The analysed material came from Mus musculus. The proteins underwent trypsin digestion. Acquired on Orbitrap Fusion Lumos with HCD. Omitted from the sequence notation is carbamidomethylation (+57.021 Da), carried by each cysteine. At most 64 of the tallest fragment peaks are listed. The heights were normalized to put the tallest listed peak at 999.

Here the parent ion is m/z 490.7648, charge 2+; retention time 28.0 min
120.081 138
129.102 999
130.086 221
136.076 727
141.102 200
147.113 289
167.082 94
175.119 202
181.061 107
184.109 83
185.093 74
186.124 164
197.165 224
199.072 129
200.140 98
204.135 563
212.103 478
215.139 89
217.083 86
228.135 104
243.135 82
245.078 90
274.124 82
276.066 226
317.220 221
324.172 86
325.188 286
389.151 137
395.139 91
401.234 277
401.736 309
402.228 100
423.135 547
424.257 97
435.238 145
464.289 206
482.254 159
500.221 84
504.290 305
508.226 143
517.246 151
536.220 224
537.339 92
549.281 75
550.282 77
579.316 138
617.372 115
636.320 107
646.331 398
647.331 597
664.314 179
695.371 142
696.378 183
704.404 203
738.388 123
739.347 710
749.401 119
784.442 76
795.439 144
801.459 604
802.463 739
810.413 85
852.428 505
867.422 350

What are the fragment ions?
immonium F (120.081), y1-H2O (129.102), y1-NH3 (130.086), y1 (147.113), y2-H2O (186.124), y2 (204.135), y3 (317.220), int ICD (389.151), int CDF (423.135), y4 (464.289), precursor-NH3 2+ (482.254), b4-NH3 (500.221), b4 (517.246), int ICDF (536.220), y5 (579.316), a5 (636.320), b5 (664.314), y6 (739.347), y7 (852.428)

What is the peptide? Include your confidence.
KICDFLGK, confident